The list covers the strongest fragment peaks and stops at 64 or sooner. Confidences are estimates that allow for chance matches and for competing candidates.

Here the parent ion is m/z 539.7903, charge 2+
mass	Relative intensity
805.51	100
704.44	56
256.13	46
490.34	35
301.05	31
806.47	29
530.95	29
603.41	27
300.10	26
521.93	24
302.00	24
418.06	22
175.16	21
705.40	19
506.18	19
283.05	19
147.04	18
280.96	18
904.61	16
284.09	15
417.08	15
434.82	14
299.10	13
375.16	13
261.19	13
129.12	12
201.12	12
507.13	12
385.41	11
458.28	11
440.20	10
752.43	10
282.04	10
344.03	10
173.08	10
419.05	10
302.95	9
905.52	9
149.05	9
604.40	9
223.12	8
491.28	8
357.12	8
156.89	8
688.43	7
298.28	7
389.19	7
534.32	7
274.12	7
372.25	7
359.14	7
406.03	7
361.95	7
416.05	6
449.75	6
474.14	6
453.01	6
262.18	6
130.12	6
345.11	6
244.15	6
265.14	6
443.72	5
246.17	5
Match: SSVTTITQNK (99%)
Calculated monoisotopic mass: 1077.5666 Da | Mass error: -0.5 ppm | Matched intensity: 53% | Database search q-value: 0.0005 | Protein match: Uncharacterized protein (Ccel_3122, B8I087) | Protein positions: 32-41 | Protein's organism: Ruminiclostridium cellulolyticum | Specificity: one end was not made by the enzyme | Residues whose order the peaks leave open: N9-K10
Fragment ions: 129.12: y1-H2O, 147.04: a2 or y1, 175.16: b2, 244.15: y2-NH3, 246.17: a3, 256.13: b3-H2O, 261.19: y2, 274.12: b3, 357.12: b4-H2O, 372.25: y3-NH3, 375.16: b4, 389.19: y3, 453.01: y8²⁺, 458.28: b5-H2O, 490.34: y4, 491.28: y4+i, 530.95: prec-H2O²⁺, 603.41: y5, 604.40: y5+i, 704.44: y6, 705.40: y6+i, 805.51: y7, 806.47: y7+i, 904.61: y8, 905.52: y8+i

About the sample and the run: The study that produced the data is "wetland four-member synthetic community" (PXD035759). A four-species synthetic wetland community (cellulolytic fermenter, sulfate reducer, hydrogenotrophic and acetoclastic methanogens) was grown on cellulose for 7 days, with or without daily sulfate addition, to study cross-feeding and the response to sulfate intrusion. The protein sample was treated with trypsin for digestion. Acquired on LTQ Orbitrap Elite with HCD. Expect fragment mass errors of up to 0.5 m/z.